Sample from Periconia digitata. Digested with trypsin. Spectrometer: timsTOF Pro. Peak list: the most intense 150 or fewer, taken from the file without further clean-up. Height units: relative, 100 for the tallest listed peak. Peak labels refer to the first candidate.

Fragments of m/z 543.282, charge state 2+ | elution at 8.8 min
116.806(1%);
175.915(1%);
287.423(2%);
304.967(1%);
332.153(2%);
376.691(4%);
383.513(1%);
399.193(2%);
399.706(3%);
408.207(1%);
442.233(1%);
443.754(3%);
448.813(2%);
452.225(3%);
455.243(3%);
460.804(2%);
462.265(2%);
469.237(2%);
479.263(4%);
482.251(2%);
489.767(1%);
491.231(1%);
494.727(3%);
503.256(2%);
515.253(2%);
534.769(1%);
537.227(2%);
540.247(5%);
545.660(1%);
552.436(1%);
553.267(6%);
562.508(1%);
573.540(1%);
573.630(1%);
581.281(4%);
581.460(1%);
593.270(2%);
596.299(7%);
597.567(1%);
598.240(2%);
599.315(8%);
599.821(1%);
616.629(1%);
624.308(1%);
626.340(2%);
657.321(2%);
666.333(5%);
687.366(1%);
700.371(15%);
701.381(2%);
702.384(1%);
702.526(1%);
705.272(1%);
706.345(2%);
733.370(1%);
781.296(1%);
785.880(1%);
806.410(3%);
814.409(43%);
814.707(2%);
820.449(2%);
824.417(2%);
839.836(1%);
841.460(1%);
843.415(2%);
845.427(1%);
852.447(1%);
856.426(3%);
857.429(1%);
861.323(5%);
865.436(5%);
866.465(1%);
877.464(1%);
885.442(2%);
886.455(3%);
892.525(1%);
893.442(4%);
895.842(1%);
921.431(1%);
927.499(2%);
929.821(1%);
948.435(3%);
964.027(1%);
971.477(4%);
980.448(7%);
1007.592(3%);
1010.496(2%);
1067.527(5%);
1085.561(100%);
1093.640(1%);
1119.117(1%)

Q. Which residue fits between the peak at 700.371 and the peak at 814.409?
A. The peaks are 114.038 apart, matching asparagine (N) with residue mass 114.043.

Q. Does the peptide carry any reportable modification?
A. Negative.

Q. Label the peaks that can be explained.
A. 332.153 y3-NH3 | 399.193 y7-NH3++ | 455.243 y8-H2O++ | 462.265 y4 | 469.237 b5-H2O | 534.769 prec-NH3++ | 599.315 y5 | 624.308 b6 | 700.371 y6 | 806.410 b8-H2O | 814.409 y7 | 824.417 b8 | 893.442 b9-H2O | 927.499 y8 | 1085.561 prec

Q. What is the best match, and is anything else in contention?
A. SALNTHLSSR, very strong

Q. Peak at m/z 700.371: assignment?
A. At m/z 700.371: y6, corresponding to the last 6 residues (THLSSR), charge 1+.

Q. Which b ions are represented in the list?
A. b6 and b8.